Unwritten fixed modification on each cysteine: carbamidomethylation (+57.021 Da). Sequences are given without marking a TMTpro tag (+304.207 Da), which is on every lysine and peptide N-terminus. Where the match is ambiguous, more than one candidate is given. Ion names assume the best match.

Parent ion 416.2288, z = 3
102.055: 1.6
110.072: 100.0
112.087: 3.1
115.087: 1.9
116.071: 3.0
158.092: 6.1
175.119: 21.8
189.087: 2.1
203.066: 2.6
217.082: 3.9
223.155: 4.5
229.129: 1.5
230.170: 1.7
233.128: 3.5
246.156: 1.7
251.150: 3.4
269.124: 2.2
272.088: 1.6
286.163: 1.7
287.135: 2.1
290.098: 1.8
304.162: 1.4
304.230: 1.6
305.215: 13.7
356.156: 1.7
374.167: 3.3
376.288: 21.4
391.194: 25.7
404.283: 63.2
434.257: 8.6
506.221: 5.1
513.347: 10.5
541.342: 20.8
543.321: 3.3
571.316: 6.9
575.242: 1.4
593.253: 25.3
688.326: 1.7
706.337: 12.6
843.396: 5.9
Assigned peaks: E immonium 102.06 | H immonium 110.07 | R-NH3 immonium 112.09 | y1-NH3 158.09 | y1 175.12 | int SE-CO 189.09 | int SD 203.07 | int SE 217.08 | int HL-CO 223.16 | int HL 251.15 | int SDS-H2O 272.09 | y2-NH3 287.14 | int SDS 290.10 | y2 304.16 | tag ion 305.22 | y3-NH3 374.17 | a1 376.29 | y3 391.19 | b1 404.28 | y4 506.22 | a2 513.35 | b2 541.34 | y5-H2O 575.24 | y5 593.25 | y6-H2O 688.33 | y6 706.34 | y7 843.40
What it could be:
* VHLSDSER, confident
Formula: C46[13C]7H88N14[15N]2O18
Mass error: +0.6 ppm
Intensity explained: 90%
Cleavages seen: 7 of 7
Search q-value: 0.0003
Species: Homo sapiens
Observed mass: 1245.665 Da
Order taken from the database: none

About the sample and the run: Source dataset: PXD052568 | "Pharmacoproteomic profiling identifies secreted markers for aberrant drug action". The sample is from Homo sapiens. Secretome or cell samples prepared by SP3 with trypsin/LysC digestion, TMT or TMTpro labelling, and high-pH reversed-phase fractionation. Nano-LC C18 (50 cm) separation, data-dependent HCD on Q Exactive or Orbitrap Fusion Lumos. Sample details: strain: HepaRG. Proteolytic enzyme: trypsin.